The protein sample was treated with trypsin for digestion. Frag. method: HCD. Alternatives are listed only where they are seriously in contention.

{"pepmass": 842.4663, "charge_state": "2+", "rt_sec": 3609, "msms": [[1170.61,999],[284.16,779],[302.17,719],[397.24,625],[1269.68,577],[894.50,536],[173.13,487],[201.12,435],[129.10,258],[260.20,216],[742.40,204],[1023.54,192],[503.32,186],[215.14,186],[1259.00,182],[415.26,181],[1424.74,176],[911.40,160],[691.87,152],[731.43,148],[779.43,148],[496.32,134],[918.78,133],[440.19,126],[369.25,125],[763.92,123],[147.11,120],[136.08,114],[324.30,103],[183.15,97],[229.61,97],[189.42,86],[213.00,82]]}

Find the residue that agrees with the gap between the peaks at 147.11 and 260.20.
Between the peaks lies a gap of 113.09, matching leucine or isoleucine (L/I), for which the residue mass is 113.08.

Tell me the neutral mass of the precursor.
First m/z − 1.00728, then × 2: 1682.918 Da.

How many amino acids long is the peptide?
Number of residues: 14.

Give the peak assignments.
y1 +K 147.11, y2 +L 260.20, y4 +KD 503.32, y6 +LD 731.43, y7 +Y 894.50, y8 +E 1023.54, y9 +F 1170.61, y10 +V 1269.68, y11++ +L 691.87, y12++ +T 742.40, b2 +SL 201.12, b3 +T 302.17, b4 +L 415.26, b12 1424.74, y1-H2O 129.10, b3-H2O 284.16, b4-H2O 397.24, b5-H2O 496.32, a2 173.13, LT internal 215.14, immonium Y 136.08

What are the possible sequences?
SLTLVFEYLDKDLK
Chance of being right: 99%

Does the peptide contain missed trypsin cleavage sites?
Missed sites: 1, after K11.